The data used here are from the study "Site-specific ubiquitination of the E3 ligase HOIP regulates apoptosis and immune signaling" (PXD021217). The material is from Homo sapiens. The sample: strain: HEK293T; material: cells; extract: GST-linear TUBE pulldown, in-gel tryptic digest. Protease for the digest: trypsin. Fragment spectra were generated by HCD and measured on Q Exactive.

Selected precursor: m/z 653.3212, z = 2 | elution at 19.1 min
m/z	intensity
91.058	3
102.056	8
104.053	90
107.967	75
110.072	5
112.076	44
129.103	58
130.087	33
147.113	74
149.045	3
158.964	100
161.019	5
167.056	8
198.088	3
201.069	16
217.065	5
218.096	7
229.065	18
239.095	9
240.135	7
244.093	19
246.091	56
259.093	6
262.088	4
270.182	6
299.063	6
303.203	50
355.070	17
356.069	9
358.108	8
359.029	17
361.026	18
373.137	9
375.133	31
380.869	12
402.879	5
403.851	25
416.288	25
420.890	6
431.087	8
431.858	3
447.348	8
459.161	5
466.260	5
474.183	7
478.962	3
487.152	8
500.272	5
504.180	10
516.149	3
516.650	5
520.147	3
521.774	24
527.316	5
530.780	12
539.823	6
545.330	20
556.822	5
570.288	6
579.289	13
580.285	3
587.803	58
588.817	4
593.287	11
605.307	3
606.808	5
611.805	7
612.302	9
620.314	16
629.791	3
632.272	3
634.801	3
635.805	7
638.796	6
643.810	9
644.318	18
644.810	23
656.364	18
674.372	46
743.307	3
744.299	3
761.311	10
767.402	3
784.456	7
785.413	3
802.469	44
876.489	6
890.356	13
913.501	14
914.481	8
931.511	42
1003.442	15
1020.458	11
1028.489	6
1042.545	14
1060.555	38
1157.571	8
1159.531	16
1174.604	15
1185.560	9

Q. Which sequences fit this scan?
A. MNEEKEELK[+27.9949]K - 90%

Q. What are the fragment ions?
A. 102.056 [E immonium]; 104.053 [M immonium]; 129.103 [y1-H2O]; 130.087 [y1-NH3]; 147.113 [y1]; 218.096 [a2]; 229.065 [b2-NH3]; 244.093 [NE internal]; 246.091 [b2]; 259.093 [EE internal]; 270.182 [LK[+27.9949] internal]; 303.203 [y2]; 358.108 [b3-NH3]; 373.137 [NEE internal]; 375.133 [b3]; 416.288 [y3]; 466.260 [y7++]; 487.152 [b4-NH3]; 500.272 [KEEL internal]; 504.180 [b4]; 521.774 [y8-H2O++]; 527.316 [y4-H2O]; 530.780 [y8++]; 545.330 [y4]; 579.289 [y9-NH3++]; 587.803 [y9++]; 632.272 [b5]; 644.318 [prec-H2O++]; 644.810 [prec-NH3++]; 656.364 [y5-H2O]; 674.372 [y5]; 743.307 [b6-H2O]; 761.311 [b6]; 784.456 [y6-H2O]; 802.469 [y6]; 890.356 [b7]; 913.501 [y7-H2O]; 914.481 [y7-NH3]; 931.511 [y7]; 1003.442 [b8]; 1042.545 [y8-H2O]; 1060.555 [y8]; 1157.571 [y9-NH3]; 1159.531 [b9]; 1174.604 [y9]

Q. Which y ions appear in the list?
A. y1, y2, y3, y4, y5, y6, y7, y8 and y9.